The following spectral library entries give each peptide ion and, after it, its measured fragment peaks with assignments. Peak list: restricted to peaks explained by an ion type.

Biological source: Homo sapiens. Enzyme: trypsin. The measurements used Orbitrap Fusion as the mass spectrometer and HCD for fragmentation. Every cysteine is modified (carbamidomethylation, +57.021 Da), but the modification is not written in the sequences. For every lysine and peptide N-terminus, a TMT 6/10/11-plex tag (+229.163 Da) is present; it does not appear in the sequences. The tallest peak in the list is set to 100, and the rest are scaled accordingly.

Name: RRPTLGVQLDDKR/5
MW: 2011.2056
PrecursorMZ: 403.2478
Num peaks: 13
158.092 22 y1-NH3
175.118 73 y1
230.170 97 intact tag
266.691 100 y2 2+
304.198 19 b6 3+
324.204 28 y3 2+
381.713 17 y4 2+
438.263 73 y5 2+
447.278 32 b6-NH3 2+
455.792 46 b6 2+
493.774 29 y6-NH3 2+
505.328 18 b7 2+
569.355 12 b8 2+
Estimated confidence: 0.99

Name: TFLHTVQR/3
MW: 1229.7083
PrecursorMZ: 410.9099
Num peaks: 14
120.081 15 F immonium
175.119 29 y1
230.170 100 intact tag
286.150 7 y2-NH3
311.676 7 y5-H2O 2+
331.216 22 b1
402.247 10 y3
404.905 7 p-H2O 3+
450.292 8 a2
478.288 30 b2
503.293 24 y4
563.378 8 a3
591.373 18 b3
640.354 6 y5
Estimated confidence: 0.99

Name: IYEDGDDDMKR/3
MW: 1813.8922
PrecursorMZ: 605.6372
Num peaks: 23
136.075 20 Y immonium
158.093 7 y1-NH3
175.118 40 y1
230.169 100 intact tag
266.693 6 y2 2+
315.258 25 a1
332.211 67 y3 2+
343.253 32 b1
389.725 52 y4 2+
447.239 55 y5 2+
506.315 19 b2
515.347 14 y2-NH3
533.263 39 y7 2+
590.771 6 y8 2+
635.355 17 b3
646.384 6 y3-NH3
736.830 25 y10 2+
750.385 33 b4
820.885 8 b10 2+
922.434 18 b6
1037.458 13 b7
1065.513 6 y7
1152.493 17 b8
Estimated confidence: 0.99